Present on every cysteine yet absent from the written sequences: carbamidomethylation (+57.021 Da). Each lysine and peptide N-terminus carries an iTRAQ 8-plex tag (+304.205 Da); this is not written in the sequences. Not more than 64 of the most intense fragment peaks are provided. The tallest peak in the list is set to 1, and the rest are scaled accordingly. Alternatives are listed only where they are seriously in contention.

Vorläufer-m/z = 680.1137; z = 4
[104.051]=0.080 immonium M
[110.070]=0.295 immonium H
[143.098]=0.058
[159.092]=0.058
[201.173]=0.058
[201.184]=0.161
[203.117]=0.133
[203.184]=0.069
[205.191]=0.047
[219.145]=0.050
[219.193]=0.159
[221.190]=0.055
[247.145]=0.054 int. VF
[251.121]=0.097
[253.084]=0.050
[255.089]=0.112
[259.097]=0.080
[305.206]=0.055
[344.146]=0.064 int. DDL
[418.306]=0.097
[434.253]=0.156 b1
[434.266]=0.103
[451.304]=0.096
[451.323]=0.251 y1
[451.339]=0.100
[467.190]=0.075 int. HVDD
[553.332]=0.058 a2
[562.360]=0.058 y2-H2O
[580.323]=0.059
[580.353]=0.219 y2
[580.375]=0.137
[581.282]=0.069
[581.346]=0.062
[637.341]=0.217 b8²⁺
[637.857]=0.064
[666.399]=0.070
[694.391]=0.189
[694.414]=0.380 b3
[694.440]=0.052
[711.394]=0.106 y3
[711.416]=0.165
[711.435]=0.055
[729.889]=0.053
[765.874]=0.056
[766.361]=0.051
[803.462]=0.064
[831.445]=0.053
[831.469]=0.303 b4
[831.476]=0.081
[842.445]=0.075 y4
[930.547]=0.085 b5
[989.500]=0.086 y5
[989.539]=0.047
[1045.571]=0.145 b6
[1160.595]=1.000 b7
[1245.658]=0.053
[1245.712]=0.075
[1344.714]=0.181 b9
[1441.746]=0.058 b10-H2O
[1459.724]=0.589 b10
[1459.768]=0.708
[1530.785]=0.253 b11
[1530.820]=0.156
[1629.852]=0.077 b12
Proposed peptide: EFLHVDDLADAVVFMMEK
Probability correct: 99%
Formula: C109[13C]14H193N27[15N]2O35S2
Precursor error: +7.0 ppm
Share of listed intensity explained: 55%
Bond coverage: 16 of 17
Precursor neutral mass: 2716.426 Da
Residues the ladder does not order: F2-L3

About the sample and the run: The sample comes from Arachis hypogaea. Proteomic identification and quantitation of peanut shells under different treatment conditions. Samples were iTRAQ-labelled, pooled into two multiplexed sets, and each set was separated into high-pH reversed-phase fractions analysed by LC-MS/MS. Conditions of this sample: run type: fraction series; material: shell; extract: high-pH reversed-phase peptide fraction; itraq channels: mixed treatment conditions. Protein digestion was performed with trypsin. The peptides were measured on TripleTOF 5600.